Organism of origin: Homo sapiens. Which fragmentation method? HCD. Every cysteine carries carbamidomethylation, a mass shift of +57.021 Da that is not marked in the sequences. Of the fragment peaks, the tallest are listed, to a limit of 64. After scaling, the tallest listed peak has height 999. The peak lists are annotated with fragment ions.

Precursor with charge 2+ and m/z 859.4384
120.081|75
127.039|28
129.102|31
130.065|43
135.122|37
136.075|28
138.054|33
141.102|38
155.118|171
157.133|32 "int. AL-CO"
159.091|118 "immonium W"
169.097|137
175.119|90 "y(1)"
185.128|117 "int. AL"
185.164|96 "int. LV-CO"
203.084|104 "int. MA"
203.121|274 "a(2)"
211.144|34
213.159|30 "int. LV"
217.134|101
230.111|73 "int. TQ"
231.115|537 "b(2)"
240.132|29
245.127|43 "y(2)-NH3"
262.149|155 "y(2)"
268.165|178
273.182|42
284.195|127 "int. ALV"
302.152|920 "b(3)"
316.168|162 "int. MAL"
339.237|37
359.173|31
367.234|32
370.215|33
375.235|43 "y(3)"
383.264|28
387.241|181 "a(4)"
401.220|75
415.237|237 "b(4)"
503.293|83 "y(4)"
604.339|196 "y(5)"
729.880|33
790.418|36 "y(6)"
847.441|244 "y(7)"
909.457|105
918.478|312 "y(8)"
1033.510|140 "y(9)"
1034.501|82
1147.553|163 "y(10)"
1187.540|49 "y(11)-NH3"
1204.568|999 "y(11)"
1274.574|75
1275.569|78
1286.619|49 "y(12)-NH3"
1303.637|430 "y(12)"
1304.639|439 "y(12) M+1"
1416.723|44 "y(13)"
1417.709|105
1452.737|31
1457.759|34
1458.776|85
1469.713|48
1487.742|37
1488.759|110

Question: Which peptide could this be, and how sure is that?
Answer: VMALVGNDAGWTQISR - 0.99